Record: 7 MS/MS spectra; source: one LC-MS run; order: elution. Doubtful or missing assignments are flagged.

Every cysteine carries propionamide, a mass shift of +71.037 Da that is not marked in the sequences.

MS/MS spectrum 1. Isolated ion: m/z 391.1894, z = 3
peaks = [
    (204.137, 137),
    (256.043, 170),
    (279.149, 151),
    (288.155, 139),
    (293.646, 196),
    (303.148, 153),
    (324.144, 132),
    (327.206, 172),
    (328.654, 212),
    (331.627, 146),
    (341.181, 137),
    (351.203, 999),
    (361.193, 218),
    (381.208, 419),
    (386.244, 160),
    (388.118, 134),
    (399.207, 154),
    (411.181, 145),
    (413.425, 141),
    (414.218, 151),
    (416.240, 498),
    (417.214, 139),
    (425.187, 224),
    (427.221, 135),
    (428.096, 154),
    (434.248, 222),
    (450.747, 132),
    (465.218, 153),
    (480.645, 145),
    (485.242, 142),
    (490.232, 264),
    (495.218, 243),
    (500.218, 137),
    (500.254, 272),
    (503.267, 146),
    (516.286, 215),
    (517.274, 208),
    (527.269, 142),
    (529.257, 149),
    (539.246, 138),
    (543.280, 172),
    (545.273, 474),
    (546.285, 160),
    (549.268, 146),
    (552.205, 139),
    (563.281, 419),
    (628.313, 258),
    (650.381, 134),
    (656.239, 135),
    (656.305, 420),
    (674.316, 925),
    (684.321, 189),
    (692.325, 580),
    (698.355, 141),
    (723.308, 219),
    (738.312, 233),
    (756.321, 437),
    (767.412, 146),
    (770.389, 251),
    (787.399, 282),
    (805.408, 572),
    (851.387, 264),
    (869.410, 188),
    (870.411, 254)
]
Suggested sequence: CKLEEM(ox)GFK (0.95)
Modified residues: oxidation on M6; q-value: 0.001; Observed mass: 1170.546 Da; Order taken from the database: C1-K2, G7-K9
Annotated peaks: 303.148: b2, 328.654: b5-H2O 2+, 351.203: y3, 399.207: b3-NH3, 411.181: b6 2+, 416.240: b3, 527.269: b4-H2O, 545.273: b4, 563.281: y5-CH4SO, 656.305: b5-H2O, 674.316: b5, 692.325: y6-CH4SO, 738.312: y6-H2O, 756.321: y6, 805.408: y7-CH4SO, 851.387: y7-H2O, 869.410: y7

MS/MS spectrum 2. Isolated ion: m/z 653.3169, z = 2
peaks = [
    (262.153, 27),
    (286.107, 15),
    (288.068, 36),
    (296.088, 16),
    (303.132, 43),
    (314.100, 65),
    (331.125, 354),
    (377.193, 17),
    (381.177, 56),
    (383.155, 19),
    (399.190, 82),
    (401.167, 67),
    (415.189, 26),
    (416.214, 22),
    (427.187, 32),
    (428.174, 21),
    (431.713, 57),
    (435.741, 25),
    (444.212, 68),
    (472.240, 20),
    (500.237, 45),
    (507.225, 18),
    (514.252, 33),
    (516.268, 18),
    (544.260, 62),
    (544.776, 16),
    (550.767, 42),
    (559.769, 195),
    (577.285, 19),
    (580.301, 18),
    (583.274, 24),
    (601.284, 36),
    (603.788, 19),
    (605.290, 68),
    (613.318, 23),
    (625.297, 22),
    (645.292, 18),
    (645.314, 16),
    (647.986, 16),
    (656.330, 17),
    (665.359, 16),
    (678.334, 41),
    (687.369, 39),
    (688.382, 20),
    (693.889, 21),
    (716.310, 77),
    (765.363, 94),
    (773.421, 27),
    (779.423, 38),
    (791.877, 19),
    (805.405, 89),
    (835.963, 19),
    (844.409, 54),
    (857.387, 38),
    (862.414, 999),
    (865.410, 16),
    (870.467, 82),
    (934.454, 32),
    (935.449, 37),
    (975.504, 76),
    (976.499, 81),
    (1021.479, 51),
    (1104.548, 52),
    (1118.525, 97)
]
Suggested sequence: SNEIPSTDVTDK (0.99)
Modified residues: none; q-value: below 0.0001; Observed mass: 1304.619 Da; Order taken from the database: S1-N2, D8-K12
Annotated peaks: 303.132: a3, 314.100: b3-NH3, 331.125: b3, 401.167: int(PSTD), 416.214: a4, 427.187: b4-NH3, 431.713: y8 2+, 444.212: b4, 544.260: y10-NH3 2+, 577.285: y5, 601.284: y11-NH3 2+, 678.334: y6, 765.363: y7, 844.409: y8-H2O, 862.414: y8, 975.504: y9, 1104.548: y10
Probably mixed in: SVPSETVVEDSR (2+), giving 262.153: y2, 500.237: b5, 605.290: y5, 805.405: y7, 934.454: y8, 1021.479: y9

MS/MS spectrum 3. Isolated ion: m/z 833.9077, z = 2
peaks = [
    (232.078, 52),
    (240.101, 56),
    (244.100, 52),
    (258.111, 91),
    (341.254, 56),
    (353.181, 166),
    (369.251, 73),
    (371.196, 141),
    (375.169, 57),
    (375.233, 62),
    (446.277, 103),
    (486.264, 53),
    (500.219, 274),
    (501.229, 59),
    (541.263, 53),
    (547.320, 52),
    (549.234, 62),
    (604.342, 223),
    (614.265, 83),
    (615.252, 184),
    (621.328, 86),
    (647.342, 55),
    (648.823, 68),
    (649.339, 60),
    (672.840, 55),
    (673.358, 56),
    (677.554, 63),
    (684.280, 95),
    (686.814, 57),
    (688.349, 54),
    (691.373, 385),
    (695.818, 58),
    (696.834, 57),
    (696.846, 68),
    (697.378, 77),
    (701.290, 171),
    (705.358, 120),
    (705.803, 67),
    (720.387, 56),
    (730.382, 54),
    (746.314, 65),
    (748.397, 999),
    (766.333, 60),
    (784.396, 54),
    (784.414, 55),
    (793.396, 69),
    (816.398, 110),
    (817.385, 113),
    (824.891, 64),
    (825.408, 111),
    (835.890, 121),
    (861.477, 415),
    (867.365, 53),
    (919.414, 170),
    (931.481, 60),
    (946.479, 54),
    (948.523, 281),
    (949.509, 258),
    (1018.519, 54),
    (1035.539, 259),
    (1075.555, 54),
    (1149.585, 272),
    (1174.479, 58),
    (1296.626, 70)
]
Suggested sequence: EQLM(ox)NSSLGSGTASLR (0.99)
Modified residues: oxidation on M4; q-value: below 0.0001; Observed mass: 1665.801 Da; Order taken from the database: E1-Q2, S14-R16
Annotated peaks: 240.101: b2-H2O, 258.111: b2, 353.181: b3-H2O, 371.196: b3, 375.169: int(LM(ox)N), 375.233: y3, 446.277: y4, 500.219: b4-H2O, 547.320: y5, 604.342: y6, 614.265: b5-H2O, 615.252: b5-NH3, 648.823: y13 2+, 673.358: y7-H2O, 691.373: y7, 696.846: y14-NH3 2+, 701.290: b6-H2O, 705.358: y14 2+, 730.382: y8-H2O, 748.397: y8, 824.891: precursor-H2O 2+, 825.408: precursor-NH3 2+, 861.477: y9, 919.414: b8, 931.481: y10-NH3, 948.523: y10, 1018.519: y11-NH3, 1035.539: y11, 1149.585: y12, 1296.626: y13

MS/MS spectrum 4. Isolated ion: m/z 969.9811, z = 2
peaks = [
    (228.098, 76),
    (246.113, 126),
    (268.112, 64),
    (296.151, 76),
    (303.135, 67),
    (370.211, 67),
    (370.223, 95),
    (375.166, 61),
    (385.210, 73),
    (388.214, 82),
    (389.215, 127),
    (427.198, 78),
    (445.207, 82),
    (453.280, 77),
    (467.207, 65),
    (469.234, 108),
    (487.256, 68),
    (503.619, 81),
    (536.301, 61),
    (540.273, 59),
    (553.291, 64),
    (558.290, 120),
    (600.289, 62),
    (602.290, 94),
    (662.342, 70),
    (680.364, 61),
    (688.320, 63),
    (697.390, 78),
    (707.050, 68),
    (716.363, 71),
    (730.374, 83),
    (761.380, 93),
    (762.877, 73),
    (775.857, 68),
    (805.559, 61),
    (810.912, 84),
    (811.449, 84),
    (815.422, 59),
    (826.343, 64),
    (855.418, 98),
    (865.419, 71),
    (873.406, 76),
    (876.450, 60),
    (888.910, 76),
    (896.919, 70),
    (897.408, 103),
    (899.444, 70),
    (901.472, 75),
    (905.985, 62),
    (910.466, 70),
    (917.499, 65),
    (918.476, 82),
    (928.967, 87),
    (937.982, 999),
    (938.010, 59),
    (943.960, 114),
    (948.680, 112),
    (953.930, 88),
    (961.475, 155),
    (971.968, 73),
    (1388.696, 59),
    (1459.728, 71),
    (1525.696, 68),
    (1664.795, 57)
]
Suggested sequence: SGTGIAAM(ox)SVMRPEQIM(ox)K (0.55) / SGTGIAAMSVM(ox)RPEQIM(ox)K (0.30)
Too few site-determining ions to place the modification firmly.
Observed mass: 1937.948 Da
Annotated peaks (best match): 228.098: b3-H2O, 246.113: b3, 303.135: b4, 469.234: b6-H2O, 487.256: b6, 540.273: b7-H2O, 558.290: b7, 761.380: y6, 873.406: b10-H2O, 896.919: b17 2+, 917.499: y7, 937.982: precursor-CH4SO 2+, 961.475: precursor-NH3 2+

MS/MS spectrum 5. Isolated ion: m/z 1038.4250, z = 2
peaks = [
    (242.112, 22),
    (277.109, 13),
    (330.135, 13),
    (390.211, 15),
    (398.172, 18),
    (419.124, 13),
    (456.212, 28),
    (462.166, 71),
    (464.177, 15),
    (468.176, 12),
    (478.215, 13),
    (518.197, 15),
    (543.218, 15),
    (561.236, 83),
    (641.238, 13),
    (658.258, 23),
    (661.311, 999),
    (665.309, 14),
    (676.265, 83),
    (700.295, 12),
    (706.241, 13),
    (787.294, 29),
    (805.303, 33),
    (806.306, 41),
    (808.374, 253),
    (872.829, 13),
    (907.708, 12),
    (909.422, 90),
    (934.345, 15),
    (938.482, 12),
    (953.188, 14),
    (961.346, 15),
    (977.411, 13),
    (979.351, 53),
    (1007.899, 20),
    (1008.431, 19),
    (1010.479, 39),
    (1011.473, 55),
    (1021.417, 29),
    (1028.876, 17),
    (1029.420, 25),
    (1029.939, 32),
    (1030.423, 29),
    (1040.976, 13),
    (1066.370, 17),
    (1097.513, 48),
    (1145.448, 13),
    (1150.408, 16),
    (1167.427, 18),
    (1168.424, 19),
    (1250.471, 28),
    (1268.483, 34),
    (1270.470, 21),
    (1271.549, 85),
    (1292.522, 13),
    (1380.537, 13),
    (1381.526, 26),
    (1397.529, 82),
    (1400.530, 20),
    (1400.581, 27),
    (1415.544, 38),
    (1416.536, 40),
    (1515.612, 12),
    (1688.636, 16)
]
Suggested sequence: TCADVDECSTTFPCSQR (0.99)
Modified residues: only the fixed ones; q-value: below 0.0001; Observed mass: 2074.835 Da; Order taken from the database: T1-D4, P13-C14, S15-R17
Annotated peaks: 390.211: y3, 419.124: int(DEC), 462.166: b4, 543.218: b5-H2O, 561.236: b5, 658.258: b6-H2O, 661.311: y5, 676.265: b6, 787.294: b7-H2O, 805.303: b7, 808.374: y6, 909.422: y7, 961.346: b8-H2O, 979.351: b8, 1010.479: y8, 1029.420: precursor-H2O 2+, 1066.370: b9, 1097.513: y9, 1167.427: b10, 1168.424: b10 M+1, 1250.471: b11-H2O, 1268.483: b11, 1271.549: y10, 1397.529: b12-H2O, 1400.581: y11, 1415.544: b12, 1416.536: b12 M+1, 1515.612: y12

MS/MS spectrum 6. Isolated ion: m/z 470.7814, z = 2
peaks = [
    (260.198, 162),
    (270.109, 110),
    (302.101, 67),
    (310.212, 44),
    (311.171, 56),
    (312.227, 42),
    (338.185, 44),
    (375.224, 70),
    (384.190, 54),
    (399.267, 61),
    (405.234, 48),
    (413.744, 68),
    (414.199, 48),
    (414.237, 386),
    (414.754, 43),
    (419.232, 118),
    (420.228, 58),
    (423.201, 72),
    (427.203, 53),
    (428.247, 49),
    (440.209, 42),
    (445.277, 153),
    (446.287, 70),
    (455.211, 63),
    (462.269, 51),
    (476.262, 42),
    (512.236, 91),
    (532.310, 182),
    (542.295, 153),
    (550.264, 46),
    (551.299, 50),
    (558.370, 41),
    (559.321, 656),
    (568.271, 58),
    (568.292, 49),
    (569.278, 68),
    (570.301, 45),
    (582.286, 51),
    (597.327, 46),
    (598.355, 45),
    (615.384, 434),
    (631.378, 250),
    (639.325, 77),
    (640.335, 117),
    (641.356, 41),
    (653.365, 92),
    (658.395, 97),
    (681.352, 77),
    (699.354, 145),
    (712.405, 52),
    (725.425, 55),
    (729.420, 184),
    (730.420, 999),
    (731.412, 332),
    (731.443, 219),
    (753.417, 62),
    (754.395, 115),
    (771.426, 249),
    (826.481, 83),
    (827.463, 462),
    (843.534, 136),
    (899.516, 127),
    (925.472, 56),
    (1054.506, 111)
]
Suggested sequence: LPDGIGQLK (0.99)
Modified residues: none; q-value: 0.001; Observed mass: 939.548 Da; Order taken from the database: G6-Q7, L8-K9
Annotated peaks: 260.198: y2, 270.109: int(PDG), 405.234: y8-H2O 2+, 414.237: y8 2+, 428.247: y4-NH3, 445.277: y4, 462.269: precursor-NH3 2+, 558.370: y5, 568.271: int(PDGIGQ), 598.355: y6-NH3, 615.384: y6, 653.365: a7, 681.352: b7, 712.405: y7-H2O, 730.420: y7, 827.463: y8

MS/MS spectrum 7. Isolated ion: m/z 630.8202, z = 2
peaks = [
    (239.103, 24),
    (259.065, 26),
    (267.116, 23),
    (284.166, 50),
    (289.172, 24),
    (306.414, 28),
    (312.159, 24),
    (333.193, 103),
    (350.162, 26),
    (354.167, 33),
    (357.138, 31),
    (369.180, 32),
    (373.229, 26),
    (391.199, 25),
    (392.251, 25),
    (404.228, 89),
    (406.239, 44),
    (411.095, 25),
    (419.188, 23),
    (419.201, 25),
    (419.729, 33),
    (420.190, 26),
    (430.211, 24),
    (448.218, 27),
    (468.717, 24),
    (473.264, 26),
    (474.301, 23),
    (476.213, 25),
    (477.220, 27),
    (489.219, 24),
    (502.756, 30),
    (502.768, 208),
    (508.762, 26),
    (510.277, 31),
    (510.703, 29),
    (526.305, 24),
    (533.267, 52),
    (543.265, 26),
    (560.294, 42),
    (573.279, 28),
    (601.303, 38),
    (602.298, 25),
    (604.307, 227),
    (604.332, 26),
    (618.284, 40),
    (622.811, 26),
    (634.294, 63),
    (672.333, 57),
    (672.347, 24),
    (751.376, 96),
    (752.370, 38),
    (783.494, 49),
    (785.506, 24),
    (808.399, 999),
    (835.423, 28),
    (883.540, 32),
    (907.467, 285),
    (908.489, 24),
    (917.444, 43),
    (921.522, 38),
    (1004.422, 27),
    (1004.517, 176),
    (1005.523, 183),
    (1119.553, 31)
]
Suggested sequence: (ac)-VDPVGFAEAWK (0.99)
Modified residues: acetylation on the N-terminus; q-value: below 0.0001; Observed mass: 1259.626 Da; Order taken from the database: W10-K11
Annotated peaks: 239.103: b2-H2O, 333.193: y2, 354.167: b3, 404.228: y3, 502.768: y9 2+, 533.267: y4, 601.303: int(PVGFAE), 604.307: y5, 751.376: y6, 808.399: y7, 907.467: y8, 1004.517: y9, 1005.523: y9 M+1, 1119.553: y10

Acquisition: Biological source: Homo sapiens. Recorded for this sample: material: cerebral cortex; clinical group: Alzheimer disease; extract: sarkosyl-insoluble fraction. Proteins were subjected to digestion with trypsin. Data were collected on timsTOF Pro.